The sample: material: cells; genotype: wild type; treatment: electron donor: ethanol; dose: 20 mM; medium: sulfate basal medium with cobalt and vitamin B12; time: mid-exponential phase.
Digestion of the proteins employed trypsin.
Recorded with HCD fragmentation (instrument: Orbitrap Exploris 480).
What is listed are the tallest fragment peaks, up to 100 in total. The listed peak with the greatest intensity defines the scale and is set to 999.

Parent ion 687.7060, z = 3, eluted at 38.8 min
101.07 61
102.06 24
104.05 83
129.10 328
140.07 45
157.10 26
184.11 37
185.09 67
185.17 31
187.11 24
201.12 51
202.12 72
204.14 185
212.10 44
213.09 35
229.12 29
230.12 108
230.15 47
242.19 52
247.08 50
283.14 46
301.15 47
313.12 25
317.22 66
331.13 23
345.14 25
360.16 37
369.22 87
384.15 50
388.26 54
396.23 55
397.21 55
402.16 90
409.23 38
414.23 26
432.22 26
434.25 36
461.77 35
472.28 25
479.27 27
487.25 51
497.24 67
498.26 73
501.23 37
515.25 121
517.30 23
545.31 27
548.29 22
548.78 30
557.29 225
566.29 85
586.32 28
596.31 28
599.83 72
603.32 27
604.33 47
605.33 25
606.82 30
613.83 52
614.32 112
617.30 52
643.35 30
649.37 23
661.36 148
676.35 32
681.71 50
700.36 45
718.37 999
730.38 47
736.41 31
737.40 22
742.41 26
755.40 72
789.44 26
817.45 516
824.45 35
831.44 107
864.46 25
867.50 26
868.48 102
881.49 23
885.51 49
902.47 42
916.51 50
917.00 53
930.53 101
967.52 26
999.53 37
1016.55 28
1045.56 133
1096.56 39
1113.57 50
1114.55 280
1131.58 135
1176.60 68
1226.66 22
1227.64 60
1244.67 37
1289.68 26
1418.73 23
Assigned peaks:
* 204.14 = y2+
* 317.22 = y3+
* 388.26 = y4+
* 517.30 = y5+
* 604.33 = y6+
* 661.36 = y7+
* 718.37 = y8+
* 817.45 = y9+
* 409.23 = y9++
* 930.53 = y10+
* 1045.56 = y11+
* 1176.60 = y12+
* 1289.68 = y13+
* 1418.73 = y14+
* 824.45 = y16++
* 916.51 = y18++
* 230.12 = b2+
* 301.15 = b3+
* 414.23 = b4+
* 885.51 = b8+
* 1016.55 = b9+
* 1131.58 = b10+
* 566.29 = b10++
* 1244.67 = b11+
* 187.11 = y2-NH3+
* 643.35 = y7-H2O+
* 700.36 = y8-H2O+
* 212.10 = b2-H2O+
* 213.09 = b2-NH3+
* 283.14 = b3-H2O+
* 396.23 = b4-H2O+
* 397.21 = b4-NH3+
* 498.26 = b5-NH3+
* 755.40 = b7-NH3+
* 867.50 = b8-H2O+
* 868.48 = b8-NH3+
* 434.25 = b8-H2O++
* 999.53 = b9-NH3+
* 1113.57 = b10-H2O+
* 1114.55 = b10-NH3+
* 557.29 = b10-H2O++
* 1226.66 = b11-H2O+
* 1227.64 = b11-NH3+
* 613.83 = b11-H2O++
* 614.32 = b11-NH3++
* 101.07 = a1+
* 202.12 = a2+
* 681.71 = precursor-H2O+++
* 129.10 = int. VG-CO
* 157.10 = int. VG
* 201.12 = int. DI-CO
* 229.12 = int. DI
* 230.15 = int. TK
* 242.19 = int. LK
* 247.08 = int. MD
* 331.13 = int. GGSE
* 345.14 = int. GSEA
* 360.16 = int. LMD
* 472.28 = int. ITKE
* 102.06 = E immonium
* 104.05 = M immonium
Sequences that fit:
- QTAITKELMDIVGGSEALKG [0.99]
Mods: none | Molecular formula: C88H153N23O31S | Monoisotopic mass: 2060.0824 Da | Precursor mass error: +6.7 ppm | Protein: ATP synthase gamma chain (atpG, A0A4P6HS73) | Location: 274-293 | Precursor neutral mass: 2060.096 Da | Order not fixed by the main ion series: Q1-T2, T5-K6, K19-G20